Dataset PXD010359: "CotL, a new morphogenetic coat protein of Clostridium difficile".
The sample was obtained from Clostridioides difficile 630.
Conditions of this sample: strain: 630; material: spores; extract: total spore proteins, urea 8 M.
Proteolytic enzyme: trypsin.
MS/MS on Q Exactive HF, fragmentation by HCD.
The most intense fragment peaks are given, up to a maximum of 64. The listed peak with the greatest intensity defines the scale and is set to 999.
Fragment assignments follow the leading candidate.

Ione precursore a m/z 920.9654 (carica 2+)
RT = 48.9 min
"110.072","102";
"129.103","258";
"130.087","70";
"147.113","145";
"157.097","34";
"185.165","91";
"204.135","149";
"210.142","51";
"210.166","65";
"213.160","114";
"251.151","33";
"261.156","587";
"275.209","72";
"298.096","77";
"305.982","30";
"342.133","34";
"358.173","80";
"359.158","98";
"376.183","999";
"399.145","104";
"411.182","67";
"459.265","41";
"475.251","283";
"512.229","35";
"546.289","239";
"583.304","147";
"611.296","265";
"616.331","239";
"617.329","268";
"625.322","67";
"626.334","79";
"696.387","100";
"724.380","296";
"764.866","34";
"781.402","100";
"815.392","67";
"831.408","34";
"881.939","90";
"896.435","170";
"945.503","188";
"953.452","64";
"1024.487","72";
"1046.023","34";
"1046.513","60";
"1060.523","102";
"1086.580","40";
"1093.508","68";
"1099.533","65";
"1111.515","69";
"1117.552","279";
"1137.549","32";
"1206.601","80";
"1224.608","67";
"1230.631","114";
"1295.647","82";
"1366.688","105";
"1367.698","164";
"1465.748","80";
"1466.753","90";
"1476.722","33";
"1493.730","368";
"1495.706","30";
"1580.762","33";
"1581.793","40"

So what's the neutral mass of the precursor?
Evaluating 2 × (m/z − 1.00728) gives 1839.916 Da.

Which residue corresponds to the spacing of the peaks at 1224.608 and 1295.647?
The spacing of 71.039 matches alanine (A), whose residue mass is 71.037.

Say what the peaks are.
immonium H: 110.07
y1-H2O: 129.10
y1-NH3: 130.09
y1: 147.11
a2: 185.17
y2: 204.14
b2: 213.16
int. HL: 251.15
y3: 261.16
int. C[Carbamidomethyl]H: 298.10
y4-H2O: 358.17
y4-NH3: 359.16
y4: 376.18
int. TC[Carbamidomethyl]H: 399.15
int. C[Carbamidomethyl]HL: 411.18
y5: 475.25
int. TC[Carbamidomethyl]HL: 512.23
y6: 546.29
a5: 583.30
b5: 611.30
y7: 617.33
a6: 696.39
b6: 724.38
b7: 781.40
b8: 896.44
y11: 945.50
b9: 953.45
b10: 1024.49
y12: 1060.52
b11-H2O: 1093.51
y13-H2O: 1099.53
b11: 1111.52
y13: 1117.55
b12-H2O: 1206.60
b12: 1224.61
y14: 1230.63
b13: 1295.65
b14: 1366.69
y15: 1367.70
b15: 1465.75
b15 isotope: 1466.75
b16: 1580.76

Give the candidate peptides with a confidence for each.
IVTC[Carbamidomethyl]HLGN[Deamidated]GASIAAVDGGK
Certainty: confident, 99%
Runners-up: none found

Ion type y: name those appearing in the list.
y1, y2, y3, y4, y5, y6, y7, y11, y12, y13, y14 and y15.

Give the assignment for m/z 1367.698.
The ion at m/z 1367.698 is y15, corresponding to the last 15 residues (HLGNGASIAAVDGGK), charge 1+.